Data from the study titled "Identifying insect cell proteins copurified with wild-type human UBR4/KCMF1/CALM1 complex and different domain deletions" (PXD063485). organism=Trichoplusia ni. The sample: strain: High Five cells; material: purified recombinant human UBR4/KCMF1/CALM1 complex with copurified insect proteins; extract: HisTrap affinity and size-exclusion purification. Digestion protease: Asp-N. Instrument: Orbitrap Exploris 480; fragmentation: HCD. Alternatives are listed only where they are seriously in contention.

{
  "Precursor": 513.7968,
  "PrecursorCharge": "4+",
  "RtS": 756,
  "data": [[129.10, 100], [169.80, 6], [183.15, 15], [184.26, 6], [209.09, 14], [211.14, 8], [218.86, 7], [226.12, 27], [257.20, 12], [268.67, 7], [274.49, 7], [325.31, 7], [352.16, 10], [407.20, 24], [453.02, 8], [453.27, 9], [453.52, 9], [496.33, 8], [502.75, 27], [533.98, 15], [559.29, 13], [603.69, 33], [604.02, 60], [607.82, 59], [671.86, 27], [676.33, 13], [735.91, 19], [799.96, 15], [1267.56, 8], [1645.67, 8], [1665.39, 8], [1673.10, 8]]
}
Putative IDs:
1. DKPIKKKPISSSPNRNRS - 90%
Modifications: none | Precursor mass error: -0.9 ppm | Explained intensity: 57% | Backbone bonds with an ion: 7 of 17 | Order not fixed by the main ion series: D1-K2, P3-I4, S10-S18
Ion assignments: int(PI-28) at 183.15, int(PI) at 211.14, b2-18 at 226.12, int(KK) at 257.20, y16(4+) at 453.02, y16(4+) 13C at 453.27, y16(4+) 13C2 at 453.52, y9(2+) at 502.75, y10(2+) at 559.29, y16(3+) at 603.69, y16(3+) 13C at 604.02, y11(2+) at 607.82, y12(2+) at 671.86, y13(2+) at 735.91, y14(2+) at 799.96